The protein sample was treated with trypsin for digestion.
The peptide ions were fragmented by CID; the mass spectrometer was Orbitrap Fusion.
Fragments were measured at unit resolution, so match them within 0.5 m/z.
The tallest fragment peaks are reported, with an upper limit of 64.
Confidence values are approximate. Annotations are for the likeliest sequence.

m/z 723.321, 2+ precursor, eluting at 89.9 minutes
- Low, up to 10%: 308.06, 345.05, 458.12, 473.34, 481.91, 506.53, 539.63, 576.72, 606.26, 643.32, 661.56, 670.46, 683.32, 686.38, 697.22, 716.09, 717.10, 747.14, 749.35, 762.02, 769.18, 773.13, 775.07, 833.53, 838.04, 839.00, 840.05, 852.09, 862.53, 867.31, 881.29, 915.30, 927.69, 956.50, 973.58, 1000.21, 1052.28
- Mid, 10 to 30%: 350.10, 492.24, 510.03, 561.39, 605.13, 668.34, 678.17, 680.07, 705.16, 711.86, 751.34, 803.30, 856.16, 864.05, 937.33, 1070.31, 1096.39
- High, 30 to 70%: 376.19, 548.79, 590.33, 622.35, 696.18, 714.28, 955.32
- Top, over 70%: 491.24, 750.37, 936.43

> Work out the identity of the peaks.
376.19 -> y1; 491.24 -> y2; 590.33 -> y3; 750.37 -> y4; 936.43 -> y5; 1096.39 -> y6; 548.79 -> y6++; 622.35 -> y7++; 350.10 -> b3; 510.03 -> b4; 696.18 -> b5; 856.16 -> b6; 955.32 -> b7; 1070.31 -> b8; 678.17 -> b5-H2O; 1052.28 -> b8-H2O; 714.28 -> prec-H2O++; 492.24 -> y2 M+1; 697.22 -> b5 M+1; 751.34 -> y4 M+1; 937.33 -> y5 M+1; 956.50 -> b7 M+1

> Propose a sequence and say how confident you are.
SDFC(+57.02)WC(+57.02)VDK(+229.16)
P(correct): 99%

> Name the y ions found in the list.
y1, y2, y3, y4, y5, y6 and y7.

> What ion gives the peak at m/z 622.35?
For m/z 622.35, the assignment is y7++: the last 7 residues (FCWCVDK), charge 2+.